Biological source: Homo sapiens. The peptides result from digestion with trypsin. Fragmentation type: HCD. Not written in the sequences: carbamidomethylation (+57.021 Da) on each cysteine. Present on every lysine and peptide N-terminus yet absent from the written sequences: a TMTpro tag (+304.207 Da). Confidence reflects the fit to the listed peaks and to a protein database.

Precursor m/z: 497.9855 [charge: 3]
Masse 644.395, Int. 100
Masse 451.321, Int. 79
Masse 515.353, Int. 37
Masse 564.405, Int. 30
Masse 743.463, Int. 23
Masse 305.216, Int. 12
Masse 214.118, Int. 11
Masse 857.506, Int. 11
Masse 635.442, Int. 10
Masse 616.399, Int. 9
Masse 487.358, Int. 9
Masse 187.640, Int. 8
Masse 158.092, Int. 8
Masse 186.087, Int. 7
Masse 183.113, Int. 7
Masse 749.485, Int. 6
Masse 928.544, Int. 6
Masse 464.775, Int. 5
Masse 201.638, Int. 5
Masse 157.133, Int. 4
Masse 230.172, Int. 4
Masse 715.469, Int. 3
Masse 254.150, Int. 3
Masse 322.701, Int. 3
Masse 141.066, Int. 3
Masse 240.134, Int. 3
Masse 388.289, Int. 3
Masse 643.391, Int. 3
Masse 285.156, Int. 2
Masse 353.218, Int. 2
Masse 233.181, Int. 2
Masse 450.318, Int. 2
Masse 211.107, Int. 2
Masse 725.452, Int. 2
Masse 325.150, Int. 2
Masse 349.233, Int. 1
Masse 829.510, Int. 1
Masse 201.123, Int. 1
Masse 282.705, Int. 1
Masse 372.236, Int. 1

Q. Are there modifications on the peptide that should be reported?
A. No, none.

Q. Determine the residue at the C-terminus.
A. That is lysine (K).

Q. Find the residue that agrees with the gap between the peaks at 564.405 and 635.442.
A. The gap equals 71.037 and corresponds to alanine (A), which has a residue mass of 71.037.

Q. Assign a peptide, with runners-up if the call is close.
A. PLEVNAIK (high, 99%)

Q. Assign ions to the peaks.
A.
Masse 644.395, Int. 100 b3
Masse 451.321, Int. 79 y1
Masse 515.353, Int. 37 b2
Masse 564.405, Int. 30 y2
Masse 743.463, Int. 23 b4
Masse 305.216, Int. 12 whole tag
Masse 214.118, Int. 11 internal-VN
Masse 857.506, Int. 11 b5
Masse 635.442, Int. 10 y3
Masse 616.399, Int. 9 a3
Masse 487.358, Int. 9 a2
Masse 187.640, Int. 8 unassigned
Masse 158.092, Int. 8 internal-NA-CO
Masse 186.087, Int. 7 internal-NA
Masse 183.113, Int. 7 unassigned
Masse 749.485, Int. 6 y4
Masse 928.544, Int. 6 b6
Masse 464.775, Int. 5 unassigned
Masse 201.638, Int. 5 unassigned
Masse 157.133, Int. 4 unassigned
Masse 230.172, Int. 4 unassigned
Masse 715.469, Int. 3 a4
Masse 254.150, Int. 3 unassigned
Masse 322.701, Int. 3 unassigned
Masse 141.066, Int. 3 unassigned
Masse 240.134, Int. 3 unassigned
Masse 388.289, Int. 3 unassigned
Masse 643.391, Int. 3 unassigned
Masse 285.156, Int. 2 internal-VNA
Masse 353.218, Int. 2 unassigned
Masse 233.181, Int. 2 unassigned
Masse 450.318, Int. 2 unassigned
Masse 211.107, Int. 2 unassigned
Masse 725.452, Int. 2 b4-H2O
Masse 325.150, Int. 2 unassigned
Masse 349.233, Int. 1 unassigned
Masse 829.510, Int. 1 a5
Masse 201.123, Int. 1 unassigned
Masse 282.705, Int. 1 y2++
Masse 372.236, Int. 1 unassigned

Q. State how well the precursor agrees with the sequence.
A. Computed m/z 497.9845, giving +1.9 ppm error.

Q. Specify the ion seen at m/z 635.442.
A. m/z 635.442, ion y3, the last 3 residues (AIK), charge 1+.

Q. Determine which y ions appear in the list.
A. y1, y2, y3 and y4.